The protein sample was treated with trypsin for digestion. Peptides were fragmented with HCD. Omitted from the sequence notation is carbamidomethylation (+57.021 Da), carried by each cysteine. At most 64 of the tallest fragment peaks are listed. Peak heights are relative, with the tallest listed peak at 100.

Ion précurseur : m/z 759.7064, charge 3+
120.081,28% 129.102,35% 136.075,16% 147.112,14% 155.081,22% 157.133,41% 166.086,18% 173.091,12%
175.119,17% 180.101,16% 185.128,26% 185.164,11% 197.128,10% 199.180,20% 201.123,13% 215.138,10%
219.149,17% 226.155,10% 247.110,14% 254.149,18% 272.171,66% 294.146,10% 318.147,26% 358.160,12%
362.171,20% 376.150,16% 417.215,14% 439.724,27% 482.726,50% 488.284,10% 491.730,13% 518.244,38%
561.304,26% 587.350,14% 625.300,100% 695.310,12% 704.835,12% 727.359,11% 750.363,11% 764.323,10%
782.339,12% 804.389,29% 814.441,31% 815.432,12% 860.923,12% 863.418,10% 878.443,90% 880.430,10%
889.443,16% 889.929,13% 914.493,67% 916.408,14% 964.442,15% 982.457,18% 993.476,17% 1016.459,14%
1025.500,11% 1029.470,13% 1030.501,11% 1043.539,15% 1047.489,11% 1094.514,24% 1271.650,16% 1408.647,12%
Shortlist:
1. ALEDAGLAQGSDAFEELQKER	90%
PTMs: none
Chemical formula: C96H153N27O37
Matched intensity: 18%
Backbone bonds with an ion: 7 of 20
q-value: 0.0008
Residues the ladder does not order: A1-L2, D4-A5, A8-Q9, G10-E20
Ion assignments: 120.081 imm. F | 157.133 a2+ | 175.119 y1+ | 185.128 b2+ | 704.835 y12++ | 804.389 y14++ | 860.923 y15++ | 880.430 y16-H2O++ | 889.443 y16++ | 982.457 y18++ | 1094.514 y20-H2O++ | 1408.647 y12+